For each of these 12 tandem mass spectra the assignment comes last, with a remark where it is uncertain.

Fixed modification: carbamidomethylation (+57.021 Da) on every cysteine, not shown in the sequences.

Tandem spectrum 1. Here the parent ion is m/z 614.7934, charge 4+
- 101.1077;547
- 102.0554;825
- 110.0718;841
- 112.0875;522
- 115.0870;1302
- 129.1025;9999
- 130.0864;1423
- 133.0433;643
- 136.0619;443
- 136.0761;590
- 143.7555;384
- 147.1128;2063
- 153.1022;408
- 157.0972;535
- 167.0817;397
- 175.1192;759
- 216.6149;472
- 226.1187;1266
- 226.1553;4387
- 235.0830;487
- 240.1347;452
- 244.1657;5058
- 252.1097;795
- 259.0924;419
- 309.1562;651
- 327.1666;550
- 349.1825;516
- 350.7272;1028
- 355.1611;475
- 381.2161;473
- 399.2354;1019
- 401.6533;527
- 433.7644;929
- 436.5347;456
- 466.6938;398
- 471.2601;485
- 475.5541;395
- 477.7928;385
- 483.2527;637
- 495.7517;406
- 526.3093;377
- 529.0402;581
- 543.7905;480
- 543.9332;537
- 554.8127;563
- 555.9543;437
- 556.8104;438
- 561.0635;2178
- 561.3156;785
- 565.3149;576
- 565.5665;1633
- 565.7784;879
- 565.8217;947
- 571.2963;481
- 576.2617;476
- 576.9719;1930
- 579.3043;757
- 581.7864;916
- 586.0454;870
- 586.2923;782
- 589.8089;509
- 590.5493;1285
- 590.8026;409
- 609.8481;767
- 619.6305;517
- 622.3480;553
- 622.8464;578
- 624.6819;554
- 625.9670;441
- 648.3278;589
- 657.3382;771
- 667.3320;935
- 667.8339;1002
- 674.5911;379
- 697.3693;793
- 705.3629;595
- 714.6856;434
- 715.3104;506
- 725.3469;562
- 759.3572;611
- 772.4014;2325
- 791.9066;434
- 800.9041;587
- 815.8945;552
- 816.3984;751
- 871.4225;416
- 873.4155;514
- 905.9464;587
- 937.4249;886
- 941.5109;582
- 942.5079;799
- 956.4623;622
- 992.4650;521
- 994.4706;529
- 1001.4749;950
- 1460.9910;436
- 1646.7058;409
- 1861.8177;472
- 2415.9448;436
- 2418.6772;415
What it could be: unidentified

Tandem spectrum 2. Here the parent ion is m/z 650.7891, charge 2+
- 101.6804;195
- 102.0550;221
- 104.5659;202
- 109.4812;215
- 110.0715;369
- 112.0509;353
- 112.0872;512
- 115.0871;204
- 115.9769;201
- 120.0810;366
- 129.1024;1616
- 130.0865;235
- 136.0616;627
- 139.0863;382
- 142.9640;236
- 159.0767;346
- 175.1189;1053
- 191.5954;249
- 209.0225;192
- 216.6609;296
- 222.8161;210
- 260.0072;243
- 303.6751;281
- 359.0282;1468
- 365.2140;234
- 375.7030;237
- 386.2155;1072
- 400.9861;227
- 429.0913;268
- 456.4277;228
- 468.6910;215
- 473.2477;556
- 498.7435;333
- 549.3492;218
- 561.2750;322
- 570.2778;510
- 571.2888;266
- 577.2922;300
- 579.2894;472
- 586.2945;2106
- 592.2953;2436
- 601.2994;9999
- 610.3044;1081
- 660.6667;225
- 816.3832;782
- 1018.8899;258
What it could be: not identified

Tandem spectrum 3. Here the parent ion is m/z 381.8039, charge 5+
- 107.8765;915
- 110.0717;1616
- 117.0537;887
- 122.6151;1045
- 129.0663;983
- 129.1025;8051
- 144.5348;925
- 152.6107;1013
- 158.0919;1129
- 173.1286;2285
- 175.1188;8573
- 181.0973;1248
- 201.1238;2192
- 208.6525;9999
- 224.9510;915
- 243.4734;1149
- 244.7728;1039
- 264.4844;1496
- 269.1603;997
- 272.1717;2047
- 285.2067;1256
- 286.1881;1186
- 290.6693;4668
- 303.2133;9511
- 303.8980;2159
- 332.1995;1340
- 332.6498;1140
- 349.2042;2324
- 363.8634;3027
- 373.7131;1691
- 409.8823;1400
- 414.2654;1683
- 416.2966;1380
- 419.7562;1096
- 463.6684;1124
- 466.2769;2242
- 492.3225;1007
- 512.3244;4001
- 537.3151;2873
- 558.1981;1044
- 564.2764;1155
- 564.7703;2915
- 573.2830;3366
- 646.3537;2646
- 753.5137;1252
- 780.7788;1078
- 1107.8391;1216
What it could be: unassigned

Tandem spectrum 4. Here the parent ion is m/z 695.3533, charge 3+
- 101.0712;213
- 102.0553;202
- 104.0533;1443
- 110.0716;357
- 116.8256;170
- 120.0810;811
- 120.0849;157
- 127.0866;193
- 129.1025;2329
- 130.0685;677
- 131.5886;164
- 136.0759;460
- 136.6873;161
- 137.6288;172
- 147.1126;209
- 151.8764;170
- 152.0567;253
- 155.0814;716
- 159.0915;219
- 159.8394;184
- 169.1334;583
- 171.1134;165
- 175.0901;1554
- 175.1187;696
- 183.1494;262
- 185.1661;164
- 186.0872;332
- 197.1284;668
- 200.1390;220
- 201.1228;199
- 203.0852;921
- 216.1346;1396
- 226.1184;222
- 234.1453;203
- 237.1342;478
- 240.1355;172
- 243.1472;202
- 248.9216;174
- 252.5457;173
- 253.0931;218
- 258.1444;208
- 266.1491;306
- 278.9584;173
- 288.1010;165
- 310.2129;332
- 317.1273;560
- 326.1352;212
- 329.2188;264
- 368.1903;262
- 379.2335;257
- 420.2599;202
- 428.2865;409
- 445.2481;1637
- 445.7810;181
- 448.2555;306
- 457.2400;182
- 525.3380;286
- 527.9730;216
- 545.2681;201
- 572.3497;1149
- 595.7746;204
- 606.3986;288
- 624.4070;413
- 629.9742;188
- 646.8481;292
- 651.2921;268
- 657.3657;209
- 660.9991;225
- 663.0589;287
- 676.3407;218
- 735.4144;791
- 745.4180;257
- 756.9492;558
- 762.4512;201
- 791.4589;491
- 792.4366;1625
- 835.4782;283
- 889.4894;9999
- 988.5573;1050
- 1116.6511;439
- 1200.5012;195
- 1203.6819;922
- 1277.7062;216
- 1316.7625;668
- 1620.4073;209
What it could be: no peptide assigned

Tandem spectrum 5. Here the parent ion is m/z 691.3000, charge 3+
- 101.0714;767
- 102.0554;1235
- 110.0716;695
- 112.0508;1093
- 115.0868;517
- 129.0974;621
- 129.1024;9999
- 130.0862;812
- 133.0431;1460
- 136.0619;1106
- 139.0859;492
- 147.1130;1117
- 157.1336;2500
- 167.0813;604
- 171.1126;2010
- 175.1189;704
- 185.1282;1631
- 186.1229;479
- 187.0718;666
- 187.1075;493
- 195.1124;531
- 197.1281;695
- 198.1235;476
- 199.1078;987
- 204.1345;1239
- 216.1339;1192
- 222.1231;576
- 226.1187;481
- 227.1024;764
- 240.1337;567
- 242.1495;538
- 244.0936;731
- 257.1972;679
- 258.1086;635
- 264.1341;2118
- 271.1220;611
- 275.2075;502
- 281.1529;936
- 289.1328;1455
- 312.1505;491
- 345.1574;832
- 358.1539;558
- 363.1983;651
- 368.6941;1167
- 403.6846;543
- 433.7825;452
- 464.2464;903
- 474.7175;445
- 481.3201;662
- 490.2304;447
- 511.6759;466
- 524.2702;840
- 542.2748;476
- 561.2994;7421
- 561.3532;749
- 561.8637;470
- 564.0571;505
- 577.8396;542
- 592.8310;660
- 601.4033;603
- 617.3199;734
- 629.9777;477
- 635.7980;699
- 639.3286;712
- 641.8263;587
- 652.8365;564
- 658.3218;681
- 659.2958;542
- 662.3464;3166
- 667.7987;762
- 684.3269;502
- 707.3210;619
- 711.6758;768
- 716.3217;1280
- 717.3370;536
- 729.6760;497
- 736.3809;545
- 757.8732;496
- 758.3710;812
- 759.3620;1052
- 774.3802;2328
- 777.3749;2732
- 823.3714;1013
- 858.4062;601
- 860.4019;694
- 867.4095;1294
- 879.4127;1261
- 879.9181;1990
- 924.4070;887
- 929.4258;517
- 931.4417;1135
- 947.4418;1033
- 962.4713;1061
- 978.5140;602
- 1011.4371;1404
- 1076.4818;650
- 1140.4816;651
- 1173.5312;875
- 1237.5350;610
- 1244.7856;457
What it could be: no reliable match

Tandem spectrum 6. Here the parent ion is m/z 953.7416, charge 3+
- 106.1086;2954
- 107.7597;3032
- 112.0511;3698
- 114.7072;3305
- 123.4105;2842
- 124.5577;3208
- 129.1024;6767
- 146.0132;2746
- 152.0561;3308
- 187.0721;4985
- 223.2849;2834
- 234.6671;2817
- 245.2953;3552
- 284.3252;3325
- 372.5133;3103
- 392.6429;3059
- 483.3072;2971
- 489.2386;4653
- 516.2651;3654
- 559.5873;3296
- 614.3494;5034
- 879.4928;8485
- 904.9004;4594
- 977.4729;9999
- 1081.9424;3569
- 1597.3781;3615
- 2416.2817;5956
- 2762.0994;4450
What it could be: unknown

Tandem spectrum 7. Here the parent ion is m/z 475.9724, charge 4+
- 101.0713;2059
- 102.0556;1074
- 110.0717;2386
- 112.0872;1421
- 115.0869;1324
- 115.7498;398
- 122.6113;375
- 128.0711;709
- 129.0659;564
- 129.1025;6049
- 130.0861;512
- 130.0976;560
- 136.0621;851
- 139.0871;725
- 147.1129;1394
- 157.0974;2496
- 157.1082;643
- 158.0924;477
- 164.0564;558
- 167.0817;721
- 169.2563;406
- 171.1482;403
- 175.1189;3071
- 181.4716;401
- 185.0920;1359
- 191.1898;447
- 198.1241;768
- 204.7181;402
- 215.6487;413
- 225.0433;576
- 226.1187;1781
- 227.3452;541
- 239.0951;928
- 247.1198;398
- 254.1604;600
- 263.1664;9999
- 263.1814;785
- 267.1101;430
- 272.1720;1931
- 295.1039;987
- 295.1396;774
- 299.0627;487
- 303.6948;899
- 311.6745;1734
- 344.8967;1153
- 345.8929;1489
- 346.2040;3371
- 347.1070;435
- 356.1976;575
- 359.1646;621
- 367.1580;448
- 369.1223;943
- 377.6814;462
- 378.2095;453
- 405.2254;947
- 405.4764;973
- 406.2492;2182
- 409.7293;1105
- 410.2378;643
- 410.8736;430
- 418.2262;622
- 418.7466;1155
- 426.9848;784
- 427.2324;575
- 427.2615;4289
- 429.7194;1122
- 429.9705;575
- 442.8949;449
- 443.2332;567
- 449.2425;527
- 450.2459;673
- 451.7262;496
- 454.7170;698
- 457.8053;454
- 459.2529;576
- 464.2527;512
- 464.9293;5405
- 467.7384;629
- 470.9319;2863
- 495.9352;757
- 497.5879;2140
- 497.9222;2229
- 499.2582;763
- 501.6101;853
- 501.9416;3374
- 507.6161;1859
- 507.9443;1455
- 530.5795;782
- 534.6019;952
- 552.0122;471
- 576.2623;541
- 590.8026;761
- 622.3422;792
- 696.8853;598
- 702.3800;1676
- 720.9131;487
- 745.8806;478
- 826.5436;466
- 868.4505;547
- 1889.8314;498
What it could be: unidentified

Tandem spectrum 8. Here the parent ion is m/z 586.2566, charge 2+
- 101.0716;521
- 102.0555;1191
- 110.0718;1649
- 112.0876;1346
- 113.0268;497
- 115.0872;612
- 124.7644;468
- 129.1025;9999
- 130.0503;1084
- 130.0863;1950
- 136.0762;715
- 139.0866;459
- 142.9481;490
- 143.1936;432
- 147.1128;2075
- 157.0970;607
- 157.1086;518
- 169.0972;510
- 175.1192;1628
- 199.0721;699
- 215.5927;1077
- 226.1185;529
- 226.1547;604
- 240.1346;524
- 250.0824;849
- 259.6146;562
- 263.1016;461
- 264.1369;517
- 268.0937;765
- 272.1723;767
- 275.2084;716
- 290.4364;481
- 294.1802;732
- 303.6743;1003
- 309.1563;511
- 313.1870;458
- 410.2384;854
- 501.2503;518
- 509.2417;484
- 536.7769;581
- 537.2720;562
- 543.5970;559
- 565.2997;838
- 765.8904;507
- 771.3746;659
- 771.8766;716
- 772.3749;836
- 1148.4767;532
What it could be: no confident match

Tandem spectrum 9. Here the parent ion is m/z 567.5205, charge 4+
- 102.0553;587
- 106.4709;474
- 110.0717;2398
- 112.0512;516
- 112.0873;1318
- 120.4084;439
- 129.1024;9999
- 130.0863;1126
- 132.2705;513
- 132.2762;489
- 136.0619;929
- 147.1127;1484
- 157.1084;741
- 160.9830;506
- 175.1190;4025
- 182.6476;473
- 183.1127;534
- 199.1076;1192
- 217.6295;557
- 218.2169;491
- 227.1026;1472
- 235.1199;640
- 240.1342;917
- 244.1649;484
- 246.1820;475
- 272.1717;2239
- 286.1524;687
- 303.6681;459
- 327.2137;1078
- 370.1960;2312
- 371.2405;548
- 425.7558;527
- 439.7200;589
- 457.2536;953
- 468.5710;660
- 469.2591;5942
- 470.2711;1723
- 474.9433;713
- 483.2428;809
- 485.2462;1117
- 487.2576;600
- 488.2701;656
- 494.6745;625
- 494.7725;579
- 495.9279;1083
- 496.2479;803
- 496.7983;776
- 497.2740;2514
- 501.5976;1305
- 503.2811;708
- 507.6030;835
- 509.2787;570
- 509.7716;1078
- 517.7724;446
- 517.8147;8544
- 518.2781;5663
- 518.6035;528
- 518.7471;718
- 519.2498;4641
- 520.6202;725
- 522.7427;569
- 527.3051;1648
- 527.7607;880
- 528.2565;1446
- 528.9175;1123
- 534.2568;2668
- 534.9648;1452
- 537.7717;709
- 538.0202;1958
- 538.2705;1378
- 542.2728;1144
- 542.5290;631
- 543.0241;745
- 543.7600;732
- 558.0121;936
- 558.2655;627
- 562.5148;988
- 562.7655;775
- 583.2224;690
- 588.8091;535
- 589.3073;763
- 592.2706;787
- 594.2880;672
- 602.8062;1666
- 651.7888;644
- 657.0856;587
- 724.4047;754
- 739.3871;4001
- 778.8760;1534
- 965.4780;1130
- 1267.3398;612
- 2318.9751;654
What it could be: unknown

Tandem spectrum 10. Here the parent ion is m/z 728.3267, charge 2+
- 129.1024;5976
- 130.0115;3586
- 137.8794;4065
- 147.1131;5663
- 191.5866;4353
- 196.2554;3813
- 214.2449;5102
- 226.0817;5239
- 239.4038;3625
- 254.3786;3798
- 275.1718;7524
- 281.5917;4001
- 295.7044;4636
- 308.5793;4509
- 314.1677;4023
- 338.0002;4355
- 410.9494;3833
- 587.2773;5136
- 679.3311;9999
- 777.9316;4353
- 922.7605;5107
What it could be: no peptide assigned

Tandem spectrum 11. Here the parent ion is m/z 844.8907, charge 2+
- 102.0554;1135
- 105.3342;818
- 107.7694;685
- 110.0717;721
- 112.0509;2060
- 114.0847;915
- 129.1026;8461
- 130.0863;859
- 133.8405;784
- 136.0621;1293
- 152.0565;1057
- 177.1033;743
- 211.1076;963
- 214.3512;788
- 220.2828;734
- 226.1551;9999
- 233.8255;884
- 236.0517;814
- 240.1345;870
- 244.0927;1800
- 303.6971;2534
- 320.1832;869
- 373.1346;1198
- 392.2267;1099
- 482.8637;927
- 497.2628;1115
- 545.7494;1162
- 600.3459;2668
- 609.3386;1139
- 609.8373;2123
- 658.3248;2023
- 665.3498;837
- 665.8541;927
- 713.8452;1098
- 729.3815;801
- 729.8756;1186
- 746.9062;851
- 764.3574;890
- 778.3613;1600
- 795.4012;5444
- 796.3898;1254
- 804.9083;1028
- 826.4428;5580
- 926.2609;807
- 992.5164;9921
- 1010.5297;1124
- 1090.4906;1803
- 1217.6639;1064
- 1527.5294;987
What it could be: not identified

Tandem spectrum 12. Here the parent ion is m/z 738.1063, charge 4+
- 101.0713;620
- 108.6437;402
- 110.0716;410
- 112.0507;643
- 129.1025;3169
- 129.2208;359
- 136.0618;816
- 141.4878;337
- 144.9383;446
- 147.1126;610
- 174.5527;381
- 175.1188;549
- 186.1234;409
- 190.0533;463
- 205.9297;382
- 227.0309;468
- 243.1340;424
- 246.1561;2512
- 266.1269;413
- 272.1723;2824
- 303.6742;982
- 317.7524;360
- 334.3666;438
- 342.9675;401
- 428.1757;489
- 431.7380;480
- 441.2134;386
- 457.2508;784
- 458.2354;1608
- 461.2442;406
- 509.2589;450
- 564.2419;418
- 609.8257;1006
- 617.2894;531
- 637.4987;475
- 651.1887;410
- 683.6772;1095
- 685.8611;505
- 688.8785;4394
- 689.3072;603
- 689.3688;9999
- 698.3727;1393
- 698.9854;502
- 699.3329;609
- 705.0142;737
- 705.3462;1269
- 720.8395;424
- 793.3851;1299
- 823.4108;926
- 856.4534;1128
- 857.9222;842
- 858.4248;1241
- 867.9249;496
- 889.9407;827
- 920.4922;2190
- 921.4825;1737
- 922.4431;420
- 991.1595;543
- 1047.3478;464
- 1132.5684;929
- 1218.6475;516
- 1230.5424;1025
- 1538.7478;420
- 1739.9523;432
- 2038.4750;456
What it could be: no reliable match

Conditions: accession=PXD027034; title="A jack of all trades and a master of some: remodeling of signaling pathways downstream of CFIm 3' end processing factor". Organism(s): Homo sapiens. Data acquired on Q Exactive HF.